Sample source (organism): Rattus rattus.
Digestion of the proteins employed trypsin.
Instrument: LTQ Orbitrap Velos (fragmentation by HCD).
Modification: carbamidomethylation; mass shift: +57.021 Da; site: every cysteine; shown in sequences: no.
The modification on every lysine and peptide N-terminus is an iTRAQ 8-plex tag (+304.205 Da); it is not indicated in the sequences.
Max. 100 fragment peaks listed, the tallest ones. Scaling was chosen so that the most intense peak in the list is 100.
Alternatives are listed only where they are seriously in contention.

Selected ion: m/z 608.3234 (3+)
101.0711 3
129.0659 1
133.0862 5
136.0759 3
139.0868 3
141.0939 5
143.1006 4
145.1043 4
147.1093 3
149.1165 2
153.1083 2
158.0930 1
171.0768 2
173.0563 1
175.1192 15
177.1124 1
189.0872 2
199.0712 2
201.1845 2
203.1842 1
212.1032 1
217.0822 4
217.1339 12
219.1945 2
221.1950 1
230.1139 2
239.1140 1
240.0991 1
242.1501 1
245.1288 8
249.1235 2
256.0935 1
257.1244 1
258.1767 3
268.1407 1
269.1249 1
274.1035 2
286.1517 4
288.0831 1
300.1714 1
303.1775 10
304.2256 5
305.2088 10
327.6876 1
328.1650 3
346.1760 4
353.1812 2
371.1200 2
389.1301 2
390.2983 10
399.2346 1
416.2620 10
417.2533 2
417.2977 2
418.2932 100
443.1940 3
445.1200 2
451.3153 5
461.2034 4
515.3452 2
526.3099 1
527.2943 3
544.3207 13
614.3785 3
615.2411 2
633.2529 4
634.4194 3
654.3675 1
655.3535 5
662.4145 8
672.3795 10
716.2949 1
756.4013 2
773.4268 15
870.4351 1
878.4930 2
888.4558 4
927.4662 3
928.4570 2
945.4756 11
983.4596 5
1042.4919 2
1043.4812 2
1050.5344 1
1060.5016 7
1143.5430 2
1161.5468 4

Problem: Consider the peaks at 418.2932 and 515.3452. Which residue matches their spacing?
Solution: They sit 97.0520 apart, and that matches proline (P) (residue mass 97.0528).

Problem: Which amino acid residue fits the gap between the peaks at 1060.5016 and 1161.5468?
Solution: The spacing of 101.0452 matches threonine (T), whose residue mass is 101.0477.

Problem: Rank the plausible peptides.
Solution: LPFTDGDTQQLQR
ID confidence: 0.99

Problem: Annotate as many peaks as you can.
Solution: y1+ (175.1192); y2+ (303.1775); y3+ (416.2620); y4+ (544.3207); y5+ (672.3795); y6+ (773.4268); y7+ (888.4558); y8+ (945.4756); y9+ (1060.5016); y10+ (1161.5468); b1+ (418.2932); b2+ (515.3452); b3+ (662.4145); b5+ (878.4930); b7+ (1050.5344); y1-NH3+ (158.0930); y2-NH3+ (286.1517); y3-NH3+ (399.2346); y4-H2O+ (526.3099); y4-NH3+ (527.2943); y5-NH3+ (655.3535); y6-NH3+ (756.4013); y7-H2O+ (870.4351); y8-H2O+ (927.4662); y8-NH3+ (928.4570); y9-H2O+ (1042.4919); y9-NH3+ (1043.4812); y10-H2O+ (1143.5430); a1+ (390.2983); a3+ (634.4194); internal DG (173.0563); internal TD-CO (189.0872); internal TD-H2O (199.0712); internal TQ-H2O (212.1032); internal TD (217.0822); internal PF-CO (217.1339); internal TQ (230.1139); internal QL (242.1501); internal PF (245.1288); internal FT (249.1235); internal TDG-H2O (256.0935); internal QQ (257.1244); internal TDG (274.1035); internal DGD (288.0831); internal PFT-H2O (328.1650); internal PFT (346.1760); internal TDGD (389.1301); internal PFTD (461.2034); internal PFTDGD (633.2529); Q immonium (101.0711); tag ion (305.2088)

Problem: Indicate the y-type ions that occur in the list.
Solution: y1, y2, y3, y4, y5, y6, y7, y8, y9 and y10.